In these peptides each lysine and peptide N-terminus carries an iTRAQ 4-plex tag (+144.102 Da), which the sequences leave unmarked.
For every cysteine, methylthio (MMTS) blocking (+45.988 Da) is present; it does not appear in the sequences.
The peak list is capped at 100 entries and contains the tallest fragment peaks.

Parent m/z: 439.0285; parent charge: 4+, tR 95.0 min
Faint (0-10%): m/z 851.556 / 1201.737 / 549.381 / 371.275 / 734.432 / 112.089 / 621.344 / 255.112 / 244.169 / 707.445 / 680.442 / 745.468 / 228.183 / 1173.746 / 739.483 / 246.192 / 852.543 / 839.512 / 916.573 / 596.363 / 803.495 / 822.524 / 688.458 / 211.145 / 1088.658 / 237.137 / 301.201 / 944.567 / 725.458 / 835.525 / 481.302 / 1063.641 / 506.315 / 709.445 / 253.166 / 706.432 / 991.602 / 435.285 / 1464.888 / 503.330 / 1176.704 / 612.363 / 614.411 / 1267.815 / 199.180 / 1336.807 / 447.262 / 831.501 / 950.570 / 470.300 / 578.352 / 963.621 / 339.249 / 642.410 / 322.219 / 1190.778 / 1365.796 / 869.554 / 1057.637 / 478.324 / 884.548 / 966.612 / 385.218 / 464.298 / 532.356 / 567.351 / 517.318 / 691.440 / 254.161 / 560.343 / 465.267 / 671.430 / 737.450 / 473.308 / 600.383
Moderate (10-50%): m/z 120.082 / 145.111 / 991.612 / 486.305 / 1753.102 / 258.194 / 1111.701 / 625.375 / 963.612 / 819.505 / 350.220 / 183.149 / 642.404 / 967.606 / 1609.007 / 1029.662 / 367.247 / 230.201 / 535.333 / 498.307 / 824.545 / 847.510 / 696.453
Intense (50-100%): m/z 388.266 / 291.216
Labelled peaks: [(291.216, "y1+ +K"), (388.266, "y2+ +P"), (535.333, "y3+ +F"), (745.468, "y5+ +PL"), (301.201, "y6+++ +R"), (1111.701, "y8+ +PI"), (1267.815, "y9+ +R"), (258.194, "b1+ +L"), (371.275, "b2+ +I"), (486.305, "b3+ +D"), (642.404, "b4+ +R"), (852.543, "b6+ +PI"), (884.548, "y6-NH3+"), (1365.796, "y10-NH3+"), (625.375, "b4-NH3+"), (835.525, "b6-NH3+"), (991.612, "b7-NH3+"), (1088.658, "b8-NH3+"), (1201.737, "b9-NH3+"), (230.201, "a1+"), (614.411, "a4+"), (824.545, "a6+"), (1753.102, "parent+"), (183.149, "internal PI-CO"), (211.145, "internal PI"), (254.161, "internal RP"), (367.247, "internal RPI"), (385.218, "internal IDR"), (464.298, "internal PIRP"), (120.082, "F immonium"), (145.111, "whole tag")]
Peptide call: LIDRPIRPLFPK, 99%
Modified residues: only the fixed ones
Precursor error: -9.6 ppm
Explained intensity: 52%
Bonds covered: 9 of 11
Source protein: Polyribonucleotide nucleotidyltransferase (pnp, B5EMD4)
Taxon: Acidithiobacillus ferrooxidans
Observed mass: 1752.085 Da

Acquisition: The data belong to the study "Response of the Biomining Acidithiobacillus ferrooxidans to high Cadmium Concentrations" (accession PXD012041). The biological material was derived from Acidithiobacillus ferrooxidans ATCC 53993. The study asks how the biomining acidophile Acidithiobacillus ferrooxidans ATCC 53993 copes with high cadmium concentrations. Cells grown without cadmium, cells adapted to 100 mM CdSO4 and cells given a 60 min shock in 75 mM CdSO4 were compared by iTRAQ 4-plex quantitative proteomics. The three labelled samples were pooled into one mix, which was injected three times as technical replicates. Cells washed, sonicated; proteins precipitated, reduced (TCEP), alkylated (MMTS), trypsin-digested, iTRAQ 4-plex labelled (114 control, 115 adapted 100 mM CdSO4, 116 75 mM CdSO4 shock), pooled; nanoLC C18 250 min gradient, TripleTOF 5600 IDA. Protein digestion was performed with trypsin. Acquired on TripleTOF 5600.